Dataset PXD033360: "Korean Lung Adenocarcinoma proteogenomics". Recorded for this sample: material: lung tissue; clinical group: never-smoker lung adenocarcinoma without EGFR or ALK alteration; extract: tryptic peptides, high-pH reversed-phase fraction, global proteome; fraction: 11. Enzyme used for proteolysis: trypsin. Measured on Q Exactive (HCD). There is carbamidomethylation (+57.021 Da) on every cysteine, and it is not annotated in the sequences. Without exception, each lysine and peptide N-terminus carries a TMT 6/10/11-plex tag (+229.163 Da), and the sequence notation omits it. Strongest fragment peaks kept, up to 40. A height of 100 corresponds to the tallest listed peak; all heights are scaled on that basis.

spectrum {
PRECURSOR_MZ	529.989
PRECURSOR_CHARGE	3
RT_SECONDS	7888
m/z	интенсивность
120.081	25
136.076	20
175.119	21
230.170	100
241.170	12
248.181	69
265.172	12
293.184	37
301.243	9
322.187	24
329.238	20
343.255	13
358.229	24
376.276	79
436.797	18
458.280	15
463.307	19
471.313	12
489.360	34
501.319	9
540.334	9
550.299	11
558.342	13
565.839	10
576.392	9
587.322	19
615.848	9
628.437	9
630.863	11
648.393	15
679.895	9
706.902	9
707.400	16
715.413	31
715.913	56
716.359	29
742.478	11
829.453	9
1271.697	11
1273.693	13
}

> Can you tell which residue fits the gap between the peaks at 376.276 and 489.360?
A gap of 113.084 fits leucine or isoleucine (L/I), residue mass 113.084.

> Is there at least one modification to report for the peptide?
No modification to report.

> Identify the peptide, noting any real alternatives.
VEEELNRLK 0.99

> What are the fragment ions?
230.170 whole tag, 301.243 a1, 329.238 b1, 376.276 y1, 436.797 y5++, 458.280 b2, 489.360 y2, 501.319 y6++, 550.299 b7++, 565.839 y7++, 587.322 b3, 628.437 y3-NH3, 716.359 b4, 742.478 y4-NH3, 829.453 b5